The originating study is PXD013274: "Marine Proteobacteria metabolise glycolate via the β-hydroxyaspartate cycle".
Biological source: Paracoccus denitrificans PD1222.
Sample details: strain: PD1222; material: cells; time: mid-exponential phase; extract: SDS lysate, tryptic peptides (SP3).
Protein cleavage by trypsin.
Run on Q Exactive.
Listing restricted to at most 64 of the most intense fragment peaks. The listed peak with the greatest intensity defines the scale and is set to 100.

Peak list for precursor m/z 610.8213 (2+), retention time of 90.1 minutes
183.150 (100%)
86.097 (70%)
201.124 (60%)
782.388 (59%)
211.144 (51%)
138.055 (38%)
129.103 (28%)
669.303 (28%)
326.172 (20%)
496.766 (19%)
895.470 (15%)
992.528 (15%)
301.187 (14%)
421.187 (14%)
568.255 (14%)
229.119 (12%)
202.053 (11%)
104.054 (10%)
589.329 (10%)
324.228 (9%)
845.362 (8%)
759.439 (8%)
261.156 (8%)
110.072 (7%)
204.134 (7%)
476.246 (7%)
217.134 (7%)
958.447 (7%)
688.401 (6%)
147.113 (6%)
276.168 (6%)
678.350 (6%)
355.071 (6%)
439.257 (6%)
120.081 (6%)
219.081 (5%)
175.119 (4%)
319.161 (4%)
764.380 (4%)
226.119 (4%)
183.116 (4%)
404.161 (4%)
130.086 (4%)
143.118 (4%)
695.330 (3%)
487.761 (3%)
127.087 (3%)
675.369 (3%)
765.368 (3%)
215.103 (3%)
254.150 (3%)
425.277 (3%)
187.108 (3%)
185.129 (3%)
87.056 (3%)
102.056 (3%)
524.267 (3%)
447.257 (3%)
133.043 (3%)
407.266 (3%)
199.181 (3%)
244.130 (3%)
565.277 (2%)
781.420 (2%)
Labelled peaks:
mz,ion
147.11,y1
261.16,y2
421.19,y3
568.26,y4
669.30,y5
782.39,y6
895.47,y7
992.53,y8
496.77,y8^2
229.12,b2
326.17,b3
439.26,b4
129.10,y1-18
130.09,y1-17
244.13,y2-17
404.16,y3-17
764.38,y6-18
765.37,y6-17
487.76,y8-18^2
201.12,a2
183.15,internal LP-28
211.14,internal LP
324.23,internal LPI
425.28,internal PILT
86.10,imm L/I
87.06,imm N
120.08,imm F
133.04,imm C(cam)
Best match: DLPILTFC[+57.0215]NK
Reliability: secure
Monoisotopic mass: 1219.6271 Da
Mass error: +0.8 ppm
Cleavages seen: 8 of 9
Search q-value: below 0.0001
Taxon: Paracoccus denitrificans
Neutral mass: 1219.628 Da
Probably mixed in: KAQDSDAELLAVLAETR, charge 3, m/z 610.66; its peaks: y1 175.12, y2 276.17, y4 476.25, y5 589.33, y6 688.40, y7 759.44, b8 845.36, b9 958.45